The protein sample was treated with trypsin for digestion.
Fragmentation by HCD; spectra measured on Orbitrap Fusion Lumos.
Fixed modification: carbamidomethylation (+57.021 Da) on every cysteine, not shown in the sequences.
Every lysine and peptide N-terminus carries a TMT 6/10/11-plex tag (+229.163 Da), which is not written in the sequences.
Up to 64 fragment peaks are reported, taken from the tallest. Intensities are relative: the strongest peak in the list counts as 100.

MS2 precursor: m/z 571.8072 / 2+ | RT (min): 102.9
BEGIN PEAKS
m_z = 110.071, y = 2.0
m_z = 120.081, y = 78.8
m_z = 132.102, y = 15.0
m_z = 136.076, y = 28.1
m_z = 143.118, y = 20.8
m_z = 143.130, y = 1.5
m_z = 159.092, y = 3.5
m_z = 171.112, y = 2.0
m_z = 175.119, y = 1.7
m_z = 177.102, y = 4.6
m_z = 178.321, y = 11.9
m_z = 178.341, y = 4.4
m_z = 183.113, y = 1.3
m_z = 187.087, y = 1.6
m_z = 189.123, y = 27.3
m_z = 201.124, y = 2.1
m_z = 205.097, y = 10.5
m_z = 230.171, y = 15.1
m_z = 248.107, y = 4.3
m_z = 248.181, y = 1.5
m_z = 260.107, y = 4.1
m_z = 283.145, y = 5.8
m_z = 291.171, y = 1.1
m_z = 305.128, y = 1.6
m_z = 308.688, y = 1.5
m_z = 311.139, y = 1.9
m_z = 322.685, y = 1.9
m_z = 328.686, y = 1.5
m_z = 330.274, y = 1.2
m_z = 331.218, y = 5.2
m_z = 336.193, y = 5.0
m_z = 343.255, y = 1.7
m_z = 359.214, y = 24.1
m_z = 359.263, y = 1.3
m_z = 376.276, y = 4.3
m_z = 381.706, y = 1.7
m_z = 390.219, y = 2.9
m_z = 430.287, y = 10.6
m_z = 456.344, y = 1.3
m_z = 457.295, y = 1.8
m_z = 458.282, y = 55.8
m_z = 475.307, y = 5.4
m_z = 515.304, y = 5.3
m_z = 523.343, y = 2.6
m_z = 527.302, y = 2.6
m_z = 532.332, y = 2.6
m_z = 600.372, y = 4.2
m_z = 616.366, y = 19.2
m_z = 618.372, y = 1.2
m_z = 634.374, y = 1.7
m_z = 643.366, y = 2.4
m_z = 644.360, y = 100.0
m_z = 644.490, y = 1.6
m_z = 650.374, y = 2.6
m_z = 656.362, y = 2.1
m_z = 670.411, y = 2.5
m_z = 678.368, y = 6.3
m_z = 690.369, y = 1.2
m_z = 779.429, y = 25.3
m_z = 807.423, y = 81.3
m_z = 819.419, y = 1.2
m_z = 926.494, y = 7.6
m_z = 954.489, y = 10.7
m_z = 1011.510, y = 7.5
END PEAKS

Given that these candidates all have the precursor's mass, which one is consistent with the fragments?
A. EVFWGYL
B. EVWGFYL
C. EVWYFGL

C
b and y ions matched in the spectrum: 4 for A, 5 for B and 9 for C.

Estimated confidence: 98%
Fragment ions:
m/z 644.360: b3
m/z 807.423: b4
m/z 120.081: imm. F
m/z 458.282: b2
m/z 136.076: imm. Y
m/z 189.123: y2
m/z 779.429: a4
m/z 359.214: b1
m/z 616.366: a3
m/z 230.171: cleaved tag
m/z 132.102: y1
m/z 954.489: b5
m/z 430.287: a2
m/z 205.097: internal FG
m/z 926.494: a5
m/z 1011.510: b6
m/z 283.145: internal YF-CO
m/z 331.218: a1
m/z 336.193: y3
m/z 177.102: internal FG-CO
m/z 159.092: imm. W
m/z 171.112: y2-H2O
m/z 311.139: internal YF